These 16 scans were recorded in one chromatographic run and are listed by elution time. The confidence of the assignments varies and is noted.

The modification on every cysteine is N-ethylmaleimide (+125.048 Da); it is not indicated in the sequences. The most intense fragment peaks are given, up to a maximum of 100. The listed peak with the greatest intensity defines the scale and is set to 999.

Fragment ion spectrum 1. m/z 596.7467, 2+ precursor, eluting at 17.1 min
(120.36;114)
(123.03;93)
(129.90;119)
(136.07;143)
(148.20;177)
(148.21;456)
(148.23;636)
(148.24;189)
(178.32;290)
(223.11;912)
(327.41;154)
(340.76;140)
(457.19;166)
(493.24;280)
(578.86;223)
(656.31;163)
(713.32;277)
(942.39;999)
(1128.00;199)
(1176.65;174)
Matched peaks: {"immonium Y": 136.07, "a2": 223.11, "y5": 493.24, "y6": 656.31, "y7": 713.32, "y10": 942.39}
Sequence: SYGGDGYGSSSR (confidence 90%)
Precursor mass error: -0.3 ppm
Termini: one end was not made by the enzyme

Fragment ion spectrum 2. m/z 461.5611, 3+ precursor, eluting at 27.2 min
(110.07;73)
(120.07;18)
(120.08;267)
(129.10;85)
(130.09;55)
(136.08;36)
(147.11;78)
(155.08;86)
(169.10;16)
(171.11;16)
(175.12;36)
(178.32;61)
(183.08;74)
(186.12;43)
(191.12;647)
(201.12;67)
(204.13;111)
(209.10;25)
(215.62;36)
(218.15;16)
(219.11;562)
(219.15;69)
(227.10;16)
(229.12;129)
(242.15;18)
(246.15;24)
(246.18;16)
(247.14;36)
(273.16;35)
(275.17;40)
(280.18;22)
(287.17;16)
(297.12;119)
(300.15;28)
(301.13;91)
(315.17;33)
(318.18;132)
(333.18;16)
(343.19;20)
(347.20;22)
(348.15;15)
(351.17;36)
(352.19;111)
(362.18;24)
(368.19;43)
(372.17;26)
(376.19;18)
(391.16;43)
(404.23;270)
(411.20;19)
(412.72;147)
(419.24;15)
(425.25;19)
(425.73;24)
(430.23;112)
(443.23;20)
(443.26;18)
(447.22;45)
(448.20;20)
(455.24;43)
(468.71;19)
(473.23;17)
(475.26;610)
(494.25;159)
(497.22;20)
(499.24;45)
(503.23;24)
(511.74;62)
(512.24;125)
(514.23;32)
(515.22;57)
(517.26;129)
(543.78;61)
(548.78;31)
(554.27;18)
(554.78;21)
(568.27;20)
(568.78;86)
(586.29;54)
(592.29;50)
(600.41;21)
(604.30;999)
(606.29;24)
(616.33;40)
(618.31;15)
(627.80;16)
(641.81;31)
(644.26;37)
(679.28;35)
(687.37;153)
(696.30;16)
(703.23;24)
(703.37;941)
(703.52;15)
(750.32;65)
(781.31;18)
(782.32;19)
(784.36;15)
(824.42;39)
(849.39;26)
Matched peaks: {"immonium H": 110.07, "y1-H2O": 129.10, "y1-NH3": 130.09, "immonium Y": 136.08, "y1": 147.11, "a2": 155.08, "b2": 183.08, "y2-H2O": 186.12, "y2": 204.13, "y4++": 215.62, "b3": 297.12, "y6-NH3++": 300.15, "y3-H2O": 315.17, "y3": 333.18, "internal-YHA": 372.17, "y8++": 412.72, "y4": 430.23, "b9-NH3++": 468.71, "y9++": 494.25, "y5": 517.26, "y10++": 543.78, "y11-NH3++": 592.29, "y6": 616.33, "y12-NH3++": 627.80, "b6-NH3": 679.28, "y7": 687.37, "b7-NH3": 750.32, "y8": 824.42, "b8-NH3": 849.39}
Sequence: [Glu->pyro-Glu]-EANVYHAVSPEGK (confidence 75%)

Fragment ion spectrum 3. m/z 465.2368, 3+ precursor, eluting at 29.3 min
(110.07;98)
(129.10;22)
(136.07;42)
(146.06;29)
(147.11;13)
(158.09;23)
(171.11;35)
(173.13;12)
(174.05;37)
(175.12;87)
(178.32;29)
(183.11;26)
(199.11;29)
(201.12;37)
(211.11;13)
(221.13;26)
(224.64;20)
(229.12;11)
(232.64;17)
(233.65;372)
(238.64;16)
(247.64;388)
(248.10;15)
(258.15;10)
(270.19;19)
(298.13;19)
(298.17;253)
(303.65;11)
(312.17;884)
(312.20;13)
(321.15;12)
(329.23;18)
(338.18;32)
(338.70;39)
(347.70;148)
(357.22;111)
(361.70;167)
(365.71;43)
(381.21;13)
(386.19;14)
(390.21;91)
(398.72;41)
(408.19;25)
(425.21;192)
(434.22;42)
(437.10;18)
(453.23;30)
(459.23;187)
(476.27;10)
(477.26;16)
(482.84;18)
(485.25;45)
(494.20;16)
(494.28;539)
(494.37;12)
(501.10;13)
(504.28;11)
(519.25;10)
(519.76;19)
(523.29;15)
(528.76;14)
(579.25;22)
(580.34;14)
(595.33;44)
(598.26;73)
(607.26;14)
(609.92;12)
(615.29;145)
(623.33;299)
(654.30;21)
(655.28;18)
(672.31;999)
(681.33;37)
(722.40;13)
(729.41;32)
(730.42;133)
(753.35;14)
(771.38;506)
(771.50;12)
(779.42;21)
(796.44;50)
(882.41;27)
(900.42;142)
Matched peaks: {"immonium H": 110.07, "immonium Y": 136.07, "y1-NH3": 158.09, "internal-LS-CO": 173.13, "y1": 175.12, "internal-LS-H2O": 183.11, "internal-LS": 201.12, "b4-H2O++": 238.64, "b4++": 247.64, "internal-GW[Trp->Kynurenin]": 248.10, "b2": 270.19, "b5-NH3++": 303.65, "b5++": 312.17, "y2-NH3": 321.15, "a3": 329.23, "y2": 338.18, "b3": 357.22, "b6++": 361.70, "b7-H2O++": 381.21, "y6++": 386.19, "b7++": 390.21, "y3-NH3": 408.19, "y3": 425.21, "prec-H2O+++": 459.23, "b4-H2O": 476.27, "b4-NH3": 477.26, "b8++": 485.25, "b4": 494.28, "b9-H2O++": 519.76, "b9++": 528.76, "a5": 595.33, "y4-NH3": 598.26, "y4": 615.29, "b5": 623.33, "y5-H2O": 654.30, "y5-NH3": 655.28, "y5": 672.31, "y6": 771.38, "b7": 779.42, "y7-H2O": 882.41, "y7": 900.42}
Sequence: RLSHEVGW[Trp->Kynurenin]SYR (confidence 90%)
Precursor mass error: -0.9 ppm

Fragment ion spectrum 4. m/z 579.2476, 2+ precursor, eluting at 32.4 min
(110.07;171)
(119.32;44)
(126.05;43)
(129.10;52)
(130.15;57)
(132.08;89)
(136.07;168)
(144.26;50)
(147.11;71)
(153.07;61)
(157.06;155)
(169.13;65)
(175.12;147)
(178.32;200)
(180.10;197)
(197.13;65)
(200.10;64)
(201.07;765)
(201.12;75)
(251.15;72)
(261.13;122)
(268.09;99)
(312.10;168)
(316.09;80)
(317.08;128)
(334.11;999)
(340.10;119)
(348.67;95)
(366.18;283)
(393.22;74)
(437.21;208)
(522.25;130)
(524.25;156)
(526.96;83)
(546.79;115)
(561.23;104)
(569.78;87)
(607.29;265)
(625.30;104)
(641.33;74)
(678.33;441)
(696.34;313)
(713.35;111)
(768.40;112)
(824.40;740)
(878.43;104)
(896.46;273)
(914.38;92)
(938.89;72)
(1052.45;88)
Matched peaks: {"immonium H": 110.07, "internal-AQ": 200.10, "a2": 201.12, "internal-LH": 251.15, "y2-H2O": 316.09, "y2": 334.11, "b7++": 348.67, "b3": 366.18, "b4": 437.21, "b5": 524.25, "b6-H2O": 607.29, "b6": 625.30, "b7-H2O": 678.33, "b7": 696.34, "b8": 824.40, "b9": 1052.45}
Sequence: DLHASTAQCS (confidence 99%)
Precursor mass error: -1.1 ppm
Termini: one end was not made by the enzyme

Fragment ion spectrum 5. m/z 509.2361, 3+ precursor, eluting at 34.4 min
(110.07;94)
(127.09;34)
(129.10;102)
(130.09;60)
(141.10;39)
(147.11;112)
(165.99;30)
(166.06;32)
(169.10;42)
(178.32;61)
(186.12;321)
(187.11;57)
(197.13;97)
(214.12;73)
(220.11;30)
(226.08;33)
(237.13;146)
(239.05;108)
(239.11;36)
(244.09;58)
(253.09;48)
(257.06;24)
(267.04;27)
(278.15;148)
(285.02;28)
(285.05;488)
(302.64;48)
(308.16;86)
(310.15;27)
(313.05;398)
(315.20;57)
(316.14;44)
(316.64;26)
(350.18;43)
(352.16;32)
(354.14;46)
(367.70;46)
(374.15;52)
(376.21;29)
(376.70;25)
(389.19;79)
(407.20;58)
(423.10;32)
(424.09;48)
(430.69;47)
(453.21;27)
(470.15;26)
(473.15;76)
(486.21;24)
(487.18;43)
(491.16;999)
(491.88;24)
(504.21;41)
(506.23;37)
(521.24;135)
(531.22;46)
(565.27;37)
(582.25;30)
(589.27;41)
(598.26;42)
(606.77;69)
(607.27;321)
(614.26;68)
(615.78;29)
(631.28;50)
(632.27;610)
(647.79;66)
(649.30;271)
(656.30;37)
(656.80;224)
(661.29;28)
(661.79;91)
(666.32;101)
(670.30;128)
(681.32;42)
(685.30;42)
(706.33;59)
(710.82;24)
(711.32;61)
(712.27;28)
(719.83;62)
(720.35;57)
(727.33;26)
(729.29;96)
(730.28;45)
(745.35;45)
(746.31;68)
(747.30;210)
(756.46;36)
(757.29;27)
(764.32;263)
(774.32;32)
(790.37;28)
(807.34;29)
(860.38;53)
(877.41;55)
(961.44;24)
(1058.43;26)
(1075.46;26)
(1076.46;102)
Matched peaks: {"immonium H": 110.07, "y1-H2O": 129.10, "y1-NH3": 130.09, "y1": 147.11, "a2": 186.12, "b2": 214.12, "y2": 278.15, "y5++": 316.64, "internal-VHD": 352.16, "internal-HDT": 354.14, "y6++": 374.15, "y3-H2O": 389.19, "y3": 407.20, "y7++": 430.69, "internal-VHDT": 453.21, "internal-DQ[Ammonia-loss]NE": 470.15, "y4-NH3": 504.21, "y4": 521.24, "b5": 565.27, "y10-H2O++": 598.26, "y5-H2O": 614.26, "b11-H2O++": 615.78, "y5": 632.27, "y11-H2O++": 647.79, "b6-NH3": 649.30, "y11++": 656.80, "b6": 666.32, "y12++": 706.33, "y6-H2O": 729.29, "y6-NH3": 730.28, "y6": 747.30, "y7": 860.38, "b8-NH3": 877.41, "y8": 961.44, "y9-H2O": 1058.43, "y9": 1076.46}
Sequence: NVVHDTLDQ[Ammonia-loss]NEMK (confidence 30%); or NVVHDTLDQN[Ammonia-loss]EMK (confidence 15%)

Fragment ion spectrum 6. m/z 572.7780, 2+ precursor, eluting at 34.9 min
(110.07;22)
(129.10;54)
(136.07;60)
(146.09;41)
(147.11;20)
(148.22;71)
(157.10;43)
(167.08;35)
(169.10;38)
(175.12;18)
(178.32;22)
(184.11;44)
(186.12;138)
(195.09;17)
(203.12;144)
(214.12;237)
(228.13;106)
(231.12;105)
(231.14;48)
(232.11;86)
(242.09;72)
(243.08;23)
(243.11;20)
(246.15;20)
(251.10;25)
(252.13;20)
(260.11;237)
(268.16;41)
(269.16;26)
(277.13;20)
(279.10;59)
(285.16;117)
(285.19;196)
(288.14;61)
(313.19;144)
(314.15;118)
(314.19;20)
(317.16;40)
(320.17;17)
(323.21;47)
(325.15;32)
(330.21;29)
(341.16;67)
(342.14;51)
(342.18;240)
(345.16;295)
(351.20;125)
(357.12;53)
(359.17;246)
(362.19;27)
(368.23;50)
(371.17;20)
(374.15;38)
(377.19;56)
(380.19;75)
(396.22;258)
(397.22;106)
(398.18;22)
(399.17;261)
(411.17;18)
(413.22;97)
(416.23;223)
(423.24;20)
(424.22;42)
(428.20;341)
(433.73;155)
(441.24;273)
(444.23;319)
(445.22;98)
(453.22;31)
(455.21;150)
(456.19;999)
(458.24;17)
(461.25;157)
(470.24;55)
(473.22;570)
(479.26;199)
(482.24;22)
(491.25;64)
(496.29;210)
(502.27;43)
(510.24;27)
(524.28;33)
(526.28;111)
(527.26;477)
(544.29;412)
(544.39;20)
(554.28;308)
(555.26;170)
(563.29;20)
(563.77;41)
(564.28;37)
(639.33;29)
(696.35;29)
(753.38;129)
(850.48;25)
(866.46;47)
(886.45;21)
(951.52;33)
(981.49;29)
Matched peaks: {"immonium H": 110.07, "immonium Y": 136.07, "y1": 175.12, "y2": 246.15, "a2": 251.10, "b2": 279.10, "y5++": 320.17, "y7++": 377.19, "y8++": 433.73, "y9-H2O++": 482.24, "y9++": 491.25, "y4": 502.27, "prec-H2O++": 563.77, "y5": 639.33, "y6": 696.35, "y7": 753.38, "y8": 866.46, "y9": 981.49}
Sequence: YDLGGHQQAR (confidence 90%)
Precursor mass error: -0.6 ppm
Termini: one end was not made by the enzyme

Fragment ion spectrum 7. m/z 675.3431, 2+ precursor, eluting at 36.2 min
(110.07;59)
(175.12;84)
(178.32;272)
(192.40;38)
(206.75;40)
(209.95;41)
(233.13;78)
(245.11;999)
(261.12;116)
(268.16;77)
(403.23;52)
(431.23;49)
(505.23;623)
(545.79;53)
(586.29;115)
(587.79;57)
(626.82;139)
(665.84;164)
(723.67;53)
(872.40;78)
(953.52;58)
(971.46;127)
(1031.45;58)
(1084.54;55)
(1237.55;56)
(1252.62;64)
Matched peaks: {"y1": 175.12, "y6": 586.29, "y13++": 626.82, "y9": 872.40, "y10": 971.46, "y11": 1084.54, "y13": 1252.62}
Sequence: PPALVNGDGPAADR (confidence 90%)
Precursor mass error: -1.4 ppm
Termini: one end was not made by the enzyme

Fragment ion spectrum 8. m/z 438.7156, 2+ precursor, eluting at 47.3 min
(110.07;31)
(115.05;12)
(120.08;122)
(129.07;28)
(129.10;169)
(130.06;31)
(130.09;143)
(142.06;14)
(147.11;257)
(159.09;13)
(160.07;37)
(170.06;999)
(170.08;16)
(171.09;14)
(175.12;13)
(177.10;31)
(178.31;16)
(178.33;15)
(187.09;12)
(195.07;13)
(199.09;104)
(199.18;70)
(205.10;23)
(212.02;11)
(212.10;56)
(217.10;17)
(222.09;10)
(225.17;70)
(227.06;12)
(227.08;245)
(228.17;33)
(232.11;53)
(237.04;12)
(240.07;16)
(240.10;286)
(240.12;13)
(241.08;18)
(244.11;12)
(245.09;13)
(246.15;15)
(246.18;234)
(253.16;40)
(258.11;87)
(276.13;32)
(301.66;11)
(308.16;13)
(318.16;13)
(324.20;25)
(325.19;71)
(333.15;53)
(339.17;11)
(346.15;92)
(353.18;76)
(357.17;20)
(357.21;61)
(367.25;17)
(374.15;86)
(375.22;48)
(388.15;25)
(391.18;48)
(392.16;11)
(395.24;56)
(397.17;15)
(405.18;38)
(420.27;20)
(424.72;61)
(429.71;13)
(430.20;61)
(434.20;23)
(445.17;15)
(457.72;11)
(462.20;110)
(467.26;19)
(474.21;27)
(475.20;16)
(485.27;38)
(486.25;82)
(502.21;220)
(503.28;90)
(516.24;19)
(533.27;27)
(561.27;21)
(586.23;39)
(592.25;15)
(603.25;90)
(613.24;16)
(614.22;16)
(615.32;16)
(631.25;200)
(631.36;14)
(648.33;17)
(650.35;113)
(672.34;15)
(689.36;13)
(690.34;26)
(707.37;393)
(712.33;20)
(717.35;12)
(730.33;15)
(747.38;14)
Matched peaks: nothing assigned
Sequence: unknown

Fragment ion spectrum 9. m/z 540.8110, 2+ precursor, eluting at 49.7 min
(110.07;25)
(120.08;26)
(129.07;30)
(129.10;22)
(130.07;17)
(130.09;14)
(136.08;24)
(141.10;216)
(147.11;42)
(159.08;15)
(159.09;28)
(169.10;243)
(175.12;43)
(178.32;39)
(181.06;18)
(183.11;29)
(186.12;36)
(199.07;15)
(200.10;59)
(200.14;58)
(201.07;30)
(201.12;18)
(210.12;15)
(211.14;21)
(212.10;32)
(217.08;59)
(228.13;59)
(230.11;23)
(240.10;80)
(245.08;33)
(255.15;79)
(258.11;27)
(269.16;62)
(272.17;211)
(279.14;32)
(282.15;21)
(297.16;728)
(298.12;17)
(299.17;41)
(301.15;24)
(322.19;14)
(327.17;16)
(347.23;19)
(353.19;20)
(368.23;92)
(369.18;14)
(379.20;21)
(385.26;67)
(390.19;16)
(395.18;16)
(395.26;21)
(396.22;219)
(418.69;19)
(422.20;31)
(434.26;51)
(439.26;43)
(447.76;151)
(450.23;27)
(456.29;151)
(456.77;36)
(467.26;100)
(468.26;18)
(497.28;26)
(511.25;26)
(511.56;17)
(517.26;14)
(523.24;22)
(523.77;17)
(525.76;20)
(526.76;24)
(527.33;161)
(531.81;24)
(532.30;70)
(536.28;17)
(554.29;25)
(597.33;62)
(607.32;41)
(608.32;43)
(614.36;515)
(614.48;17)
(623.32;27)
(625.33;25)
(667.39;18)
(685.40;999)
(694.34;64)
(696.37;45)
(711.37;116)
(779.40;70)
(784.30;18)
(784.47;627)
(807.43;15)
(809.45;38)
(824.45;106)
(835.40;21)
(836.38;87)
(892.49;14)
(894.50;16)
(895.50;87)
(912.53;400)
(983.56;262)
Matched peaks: {"b2-NH3": 169.10, "y1": 175.12, "b2": 186.12, "internal-GQ[Ammonia-loss]A": 240.10, "y2-NH3": 255.15, "a3": 269.16, "y2": 272.17, "b3": 297.16, "y3-NH3": 368.23, "y3": 385.26, "b9-H2O++": 396.22, "y4": 456.29, "prec-H2O++": 531.81, "prec-NH3++": 532.30, "b7-H2O": 607.32, "b7": 625.33, "b8": 696.37, "y8": 784.47, "b9": 809.45, "y9": 895.50}
Sequence: KGQ[Ammonia-loss]AGISALPR (confidence 45%)

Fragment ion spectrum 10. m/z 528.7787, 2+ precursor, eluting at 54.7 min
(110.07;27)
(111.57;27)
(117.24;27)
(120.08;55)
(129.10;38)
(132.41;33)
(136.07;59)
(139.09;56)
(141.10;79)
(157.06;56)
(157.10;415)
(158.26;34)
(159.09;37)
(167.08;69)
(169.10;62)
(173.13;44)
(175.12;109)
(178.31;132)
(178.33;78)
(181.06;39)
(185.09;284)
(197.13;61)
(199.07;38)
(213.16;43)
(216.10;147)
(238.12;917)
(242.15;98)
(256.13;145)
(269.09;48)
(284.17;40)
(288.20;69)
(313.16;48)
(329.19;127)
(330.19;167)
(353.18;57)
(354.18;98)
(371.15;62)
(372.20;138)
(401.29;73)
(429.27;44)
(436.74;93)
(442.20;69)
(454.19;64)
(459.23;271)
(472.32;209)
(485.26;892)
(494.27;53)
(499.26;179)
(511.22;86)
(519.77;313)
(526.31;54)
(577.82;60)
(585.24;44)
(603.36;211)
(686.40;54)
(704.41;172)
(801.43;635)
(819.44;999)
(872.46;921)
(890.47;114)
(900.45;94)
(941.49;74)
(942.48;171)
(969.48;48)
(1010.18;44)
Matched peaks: {"internal-PA-CO": 141.10, "a2": 157.10, "b2-H2O": 167.08, "internal-PA": 169.10, "y1": 175.12, "b2": 185.09, "internal-D[Dehydrated]T": 199.07, "b3-H2O": 238.12, "b3": 256.13, "y2": 288.20, "y3": 401.29, "y8++": 436.74, "b5": 454.19, "y4": 472.32, "y9++": 485.26, "prec-H2O++": 519.77, "b6": 585.24, "y5": 603.36, "y6-H2O": 686.40, "y6": 704.41, "y7": 801.43, "y8": 872.46}
Sequence: SPAD[Dehydrated]TMAILR (confidence 65%); or SPADT[Dehydrated]MAILR (confidence 25%)

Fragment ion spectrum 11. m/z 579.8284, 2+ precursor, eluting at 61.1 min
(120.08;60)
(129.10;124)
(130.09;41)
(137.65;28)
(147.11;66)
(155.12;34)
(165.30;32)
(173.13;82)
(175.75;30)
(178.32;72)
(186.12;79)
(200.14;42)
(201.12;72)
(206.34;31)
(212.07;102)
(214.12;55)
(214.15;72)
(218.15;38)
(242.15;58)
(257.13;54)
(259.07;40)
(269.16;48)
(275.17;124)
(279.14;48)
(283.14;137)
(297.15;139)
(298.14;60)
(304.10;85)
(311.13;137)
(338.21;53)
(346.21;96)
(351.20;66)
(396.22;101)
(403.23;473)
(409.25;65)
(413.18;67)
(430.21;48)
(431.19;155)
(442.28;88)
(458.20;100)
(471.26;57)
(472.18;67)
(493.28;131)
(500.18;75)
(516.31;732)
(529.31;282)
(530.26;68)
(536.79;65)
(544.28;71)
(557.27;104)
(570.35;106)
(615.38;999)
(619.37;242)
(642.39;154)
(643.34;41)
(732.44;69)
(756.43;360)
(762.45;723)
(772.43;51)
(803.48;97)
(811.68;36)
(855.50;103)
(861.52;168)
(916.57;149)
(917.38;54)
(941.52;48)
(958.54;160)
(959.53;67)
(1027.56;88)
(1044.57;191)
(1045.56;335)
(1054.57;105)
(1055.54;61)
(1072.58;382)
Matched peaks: {"immonium F": 120.08, "y1-H2O": 129.10, "y1-NH3": 130.09, "y1": 147.11, "a2": 173.13, "y2-H2O": 200.14, "b2": 201.12, "y2": 218.15, "internal-IGA": 242.15, "internal-GAGA": 257.13, "y3": 275.17, "b3": 298.14, "y4": 346.21, "y5": 403.23, "internal-SN[Ammonia-loss]VF": 431.19, "y10-NH3++": 471.26, "y6": 516.31, "b5": 544.28, "y7": 615.38, "b6": 643.34, "b7": 756.43, "y8": 762.45, "y9": 861.52, "b10": 941.52, "y10": 958.54, "y11-H2O": 1027.56, "y11": 1045.56}
Sequence: LSN[Ammonia-loss]VFVIGAGAK (confidence 75%)

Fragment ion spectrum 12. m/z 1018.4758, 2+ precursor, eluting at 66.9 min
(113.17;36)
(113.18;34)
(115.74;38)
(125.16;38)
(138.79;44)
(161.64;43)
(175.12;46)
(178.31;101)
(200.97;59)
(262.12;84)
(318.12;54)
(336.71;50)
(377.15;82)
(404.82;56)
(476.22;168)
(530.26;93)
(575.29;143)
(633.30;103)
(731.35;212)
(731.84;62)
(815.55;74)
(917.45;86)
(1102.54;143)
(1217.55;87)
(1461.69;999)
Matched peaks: {"y1": 175.12, "internal-FN": 262.12, "internal-DFN": 377.15, "b4": 476.22, "b5": 575.29, "y5": 633.30, "y13++": 731.35, "y8": 917.45, "y10": 1102.54, "y11": 1217.55, "y13": 1461.69}
Sequence: VDFNVPFDGQGNITN[Deamidated]NQR (confidence 35%); or VDFNVPFDGQGNITNNQ[Deamidated]R (confidence 25%); or VDFNVPFDGQGNITNN[Deamidated]QR (confidence 25%)

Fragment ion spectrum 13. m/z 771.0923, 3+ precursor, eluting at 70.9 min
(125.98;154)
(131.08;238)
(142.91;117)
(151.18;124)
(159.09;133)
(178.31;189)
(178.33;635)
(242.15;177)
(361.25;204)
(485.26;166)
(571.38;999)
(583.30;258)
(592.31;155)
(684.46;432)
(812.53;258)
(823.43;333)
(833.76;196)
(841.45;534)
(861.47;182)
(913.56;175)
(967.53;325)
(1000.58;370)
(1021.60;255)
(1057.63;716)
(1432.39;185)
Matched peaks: {"a2": 131.08, "internal-QL": 242.15, "y3": 361.25, "y5": 571.38, "b12-H2O++": 583.30, "b12++": 592.31, "y6": 684.46, "y7": 812.53, "b8-H2O": 823.43, "b8": 841.45, "y8": 913.56, "y10": 1057.63}
Sequence: SAIVVHSFPTGSAGSTQLPITLK (confidence 90%)
Precursor mass error: -1.4 ppm

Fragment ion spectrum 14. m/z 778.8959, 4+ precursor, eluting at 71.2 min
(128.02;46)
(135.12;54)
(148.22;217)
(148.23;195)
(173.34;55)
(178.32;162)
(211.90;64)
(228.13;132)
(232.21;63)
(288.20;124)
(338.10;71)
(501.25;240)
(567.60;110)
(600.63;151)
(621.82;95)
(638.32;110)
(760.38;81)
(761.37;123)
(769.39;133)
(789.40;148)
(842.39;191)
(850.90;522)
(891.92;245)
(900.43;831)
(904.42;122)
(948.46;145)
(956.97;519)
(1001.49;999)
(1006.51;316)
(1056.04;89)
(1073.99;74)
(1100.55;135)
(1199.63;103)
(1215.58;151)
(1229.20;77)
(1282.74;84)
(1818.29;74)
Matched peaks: {"internal-QV": 228.13, "y2": 288.20, "y9++": 501.25, "b16+++": 567.60, "b17+++": 600.63, "b18+++": 638.32, "y7": 789.40, "b16-NH3++": 842.39, "b16++": 850.90, "b17-NH3++": 891.92, "b17++": 900.43, "b18-NH3++": 948.46, "b18++": 956.97, "y9": 1001.49, "b19++": 1006.51, "b20++": 1056.04, "y10": 1100.55, "y11": 1199.63}
Sequence: QEQAHPHGAHPDPLGQVIVVPDLGTDDLR isolated at M+1 (confidence 90%)

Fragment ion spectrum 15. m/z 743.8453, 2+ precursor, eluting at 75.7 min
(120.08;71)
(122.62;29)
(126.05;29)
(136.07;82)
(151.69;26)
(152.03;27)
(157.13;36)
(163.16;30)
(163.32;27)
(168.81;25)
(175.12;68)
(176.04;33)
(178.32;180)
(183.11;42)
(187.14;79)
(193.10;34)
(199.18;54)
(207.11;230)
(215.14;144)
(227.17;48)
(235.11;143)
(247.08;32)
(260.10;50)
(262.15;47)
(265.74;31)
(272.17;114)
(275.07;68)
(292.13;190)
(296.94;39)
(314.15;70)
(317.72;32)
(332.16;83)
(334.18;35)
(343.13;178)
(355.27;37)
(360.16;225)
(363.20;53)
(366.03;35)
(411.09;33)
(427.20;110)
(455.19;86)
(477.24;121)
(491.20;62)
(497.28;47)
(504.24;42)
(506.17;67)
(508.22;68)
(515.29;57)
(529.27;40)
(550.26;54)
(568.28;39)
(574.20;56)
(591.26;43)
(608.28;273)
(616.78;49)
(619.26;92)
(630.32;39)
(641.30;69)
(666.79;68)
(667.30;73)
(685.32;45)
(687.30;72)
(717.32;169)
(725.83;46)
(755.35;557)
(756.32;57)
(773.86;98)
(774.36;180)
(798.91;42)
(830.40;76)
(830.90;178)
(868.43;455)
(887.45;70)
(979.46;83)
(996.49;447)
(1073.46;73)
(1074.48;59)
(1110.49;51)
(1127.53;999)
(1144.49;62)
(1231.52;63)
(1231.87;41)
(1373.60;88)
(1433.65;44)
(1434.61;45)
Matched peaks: {"immonium F": 120.08, "y1": 175.12, "y2": 262.15, "a2": 314.15, "y3": 363.20, "y4": 477.24, "y5-NH3": 591.26, "y5": 608.28, "y6": 755.35, "y7": 868.43, "y8-NH3": 979.46, "y8": 996.49}
Sequence: ICM[Oxidation]QLFMNTSR isolated at M+2 (confidence 90%)

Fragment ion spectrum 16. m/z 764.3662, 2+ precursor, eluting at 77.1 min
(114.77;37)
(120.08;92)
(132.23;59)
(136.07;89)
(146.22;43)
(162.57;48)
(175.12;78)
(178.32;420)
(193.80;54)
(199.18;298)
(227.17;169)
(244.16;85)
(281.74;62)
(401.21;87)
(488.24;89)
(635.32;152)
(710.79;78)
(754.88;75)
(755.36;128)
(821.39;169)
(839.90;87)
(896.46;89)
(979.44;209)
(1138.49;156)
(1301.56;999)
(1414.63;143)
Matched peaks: {"immonium F": 120.08, "immonium Y": 136.07, "y1": 175.12, "a2": 199.18, "b2": 227.17, "y3": 401.21, "y4": 488.24, "y5": 635.32, "prec-H2O++": 755.36, "y6": 821.39, "y9": 1138.49, "y10": 1301.56, "y11": 1414.63}
Sequence: ILYN[Ammonia-loss]GYWFSPER (confidence 70%)

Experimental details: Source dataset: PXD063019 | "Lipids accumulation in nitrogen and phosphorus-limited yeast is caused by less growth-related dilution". The study's record names Yarrowia lipolytica and Rhodotorula toruloides. The sample: strain: IFO0880; material: cells; method: label-free data-dependent acquisition, Orbitrap Fusion Lumos. Protease for the digest: trypsin. Fragmentation mode: HCD.